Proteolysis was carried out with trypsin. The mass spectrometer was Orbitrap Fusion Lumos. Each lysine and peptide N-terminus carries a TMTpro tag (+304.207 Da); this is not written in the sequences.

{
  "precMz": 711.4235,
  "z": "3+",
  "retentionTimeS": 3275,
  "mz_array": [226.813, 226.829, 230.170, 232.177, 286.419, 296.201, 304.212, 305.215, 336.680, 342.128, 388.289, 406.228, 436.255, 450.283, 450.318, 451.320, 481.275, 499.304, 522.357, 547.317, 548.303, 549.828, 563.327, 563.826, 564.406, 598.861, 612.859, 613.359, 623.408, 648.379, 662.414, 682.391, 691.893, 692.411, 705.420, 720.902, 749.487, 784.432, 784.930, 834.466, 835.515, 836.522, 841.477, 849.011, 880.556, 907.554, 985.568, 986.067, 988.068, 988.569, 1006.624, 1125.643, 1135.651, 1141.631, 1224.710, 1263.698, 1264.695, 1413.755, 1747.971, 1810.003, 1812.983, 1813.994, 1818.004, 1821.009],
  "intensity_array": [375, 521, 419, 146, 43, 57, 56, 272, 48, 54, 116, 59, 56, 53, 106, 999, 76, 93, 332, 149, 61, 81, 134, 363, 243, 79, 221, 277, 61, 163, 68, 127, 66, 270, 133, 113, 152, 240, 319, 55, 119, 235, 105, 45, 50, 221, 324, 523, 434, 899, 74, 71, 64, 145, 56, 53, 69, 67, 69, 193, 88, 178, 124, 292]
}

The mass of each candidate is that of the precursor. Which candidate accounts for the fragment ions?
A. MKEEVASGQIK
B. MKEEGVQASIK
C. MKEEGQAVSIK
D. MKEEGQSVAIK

Option A. Ion matches (b and y): 16 for A, 11 for B, 12 for C and 11 for D.

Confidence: near certain, 99%
Explained peaks: 451.32 = y1, 563.83 = b4²⁺, 784.93 = b9²⁺, 613.36 = b5²⁺, 305.22 = intact tag, 564.41 = y2, 836.52 = y5, 907.55 = y6, 749.49 = y4, 705.42 = prec-H2O³⁺, 720.90 = b8²⁺, 841.48 = b10²⁺, 499.30 = b3²⁺, 1006.62 = y7, 1264.70 = y9, 1135.65 = y8, 436.26 = b1, 849.01 = y10²⁺